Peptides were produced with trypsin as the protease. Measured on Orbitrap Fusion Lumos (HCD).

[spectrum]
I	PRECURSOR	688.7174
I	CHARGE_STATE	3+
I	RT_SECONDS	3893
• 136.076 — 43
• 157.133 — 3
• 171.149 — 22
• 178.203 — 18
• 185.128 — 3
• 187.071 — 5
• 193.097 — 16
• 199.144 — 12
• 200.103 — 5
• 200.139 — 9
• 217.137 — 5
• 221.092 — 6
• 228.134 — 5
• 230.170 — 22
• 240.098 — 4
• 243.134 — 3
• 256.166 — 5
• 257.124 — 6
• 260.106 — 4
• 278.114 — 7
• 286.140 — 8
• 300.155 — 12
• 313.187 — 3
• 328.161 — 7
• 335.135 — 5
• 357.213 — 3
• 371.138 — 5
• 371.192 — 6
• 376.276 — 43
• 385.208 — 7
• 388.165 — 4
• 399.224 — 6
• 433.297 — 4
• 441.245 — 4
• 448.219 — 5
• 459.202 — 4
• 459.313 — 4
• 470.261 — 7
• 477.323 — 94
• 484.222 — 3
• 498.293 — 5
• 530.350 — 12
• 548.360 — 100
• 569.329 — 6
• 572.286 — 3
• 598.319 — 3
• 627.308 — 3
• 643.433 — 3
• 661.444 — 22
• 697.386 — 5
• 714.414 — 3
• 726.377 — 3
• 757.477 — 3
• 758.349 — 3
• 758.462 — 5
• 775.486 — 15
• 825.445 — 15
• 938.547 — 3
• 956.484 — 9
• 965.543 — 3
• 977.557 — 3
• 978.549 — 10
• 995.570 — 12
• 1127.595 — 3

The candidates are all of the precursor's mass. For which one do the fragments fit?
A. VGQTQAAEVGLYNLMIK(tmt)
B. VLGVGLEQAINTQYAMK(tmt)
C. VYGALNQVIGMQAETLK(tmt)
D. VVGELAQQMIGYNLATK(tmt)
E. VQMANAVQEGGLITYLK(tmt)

D. Matched fragment ions of the b and y series: 1 for A, 1 for B, 1 for C, 15 for D and 2 for E.

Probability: 99%
Annotation: {"136.076": "imm Y", "157.133": "int LA-CO", "171.149": "a2", "185.128": "int LA", "187.071": "int GE", "193.097": "int GY-CO", "199.144": "b2", "200.103": "int AQ", "200.139": "int NL-CO", "221.092": "int GY", "228.134": "int NL", "230.170": "whole tag", "243.134": "int EL", "256.166": "b3", "257.124": "int QQ", "260.106": "int QM", "278.114": "int YN", "286.140": "int VGE", "300.155": "int GEL", "313.187": "int LAQ", "328.161": "int AQQ", "335.135": "int GYN", "357.213": "a4", "371.192": "int GELA", "376.276": "y1", "385.208": "b4", "388.165": "int QQM", "399.224": "int VGEL", "441.245": "int LAQQ", "448.219": "int IGYN", "459.202": "int AQQM", "459.313": "y2-H2O", "477.323": "y2", "498.293": "b5", "530.350": "y3-H2O", "548.360": "y3", "569.329": "b6", "643.433": "y4-H2O", "661.444": "y4", "697.386": "b7", "757.477": "y5-H2O", "758.462": "y5-NH3", "775.486": "y5", "825.445": "b8", "938.547": "y6", "956.484": "b9", "977.557": "y7-H2O", "978.549": "y7-NH3", "995.570": "y7"}